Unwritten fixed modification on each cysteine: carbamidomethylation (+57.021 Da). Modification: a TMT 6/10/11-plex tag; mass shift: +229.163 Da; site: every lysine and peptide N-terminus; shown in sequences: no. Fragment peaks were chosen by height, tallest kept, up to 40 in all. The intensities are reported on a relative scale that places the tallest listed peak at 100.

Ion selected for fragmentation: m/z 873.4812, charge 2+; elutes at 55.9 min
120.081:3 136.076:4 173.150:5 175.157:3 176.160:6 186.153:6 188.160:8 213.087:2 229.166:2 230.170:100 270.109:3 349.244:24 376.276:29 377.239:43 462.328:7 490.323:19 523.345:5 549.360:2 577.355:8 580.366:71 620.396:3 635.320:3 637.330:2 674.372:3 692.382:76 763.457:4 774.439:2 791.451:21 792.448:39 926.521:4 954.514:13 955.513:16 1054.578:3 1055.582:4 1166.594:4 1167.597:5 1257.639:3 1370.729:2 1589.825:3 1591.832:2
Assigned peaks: {"376.276": "y1", "523.345": "y2", "580.366": "y3", "792.448": "y5", "955.513": "y6", "1054.578": "y7", "377.239": "b1", "490.323": "b2", "577.355": "b3", "692.382": "b4", "791.451": "b5", "954.514": "b6", "1166.594": "b8", "774.439": "y5-H2O", "674.372": "b4-H2O", "349.244": "a1", "462.328": "a2", "549.360": "a3", "763.457": "a5", "926.521": "a6", "213.087": "PD internal", "270.109": "PDG internal", "120.081": "immonium F", "136.076": "immonium Y", "230.170": "tag ion", "1055.582": "y7 iso1", "1167.597": "b8 iso1"}
Candidates:
1. FLSDVYPDGFK [99%]
Mass error: +2.1 ppm
Matched intensity: 91%
Bonds covered: 9 of 10
Protein's organism: Mus musculus
Measured neutral mass: 1744.948 Da
Order taken from the database: P7-D8

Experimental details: The sample analysed here came from Mus musculus. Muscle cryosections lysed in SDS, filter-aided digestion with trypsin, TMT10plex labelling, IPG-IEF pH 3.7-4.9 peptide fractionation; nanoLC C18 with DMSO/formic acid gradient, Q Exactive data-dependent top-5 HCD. Sample details: strain: C57BL/6 background; material: tibialis anterior muscle; health: mixed: healthy and Duchenne muscular dystrophy models; time: 16 weeks of age; multiplexed genotypes: wild type, mdx, mdx52 (3 mice each); fraction: IEF fraction 29. Proteolytic enzyme: trypsin. Run on Q Exactive, fragmented with HCD.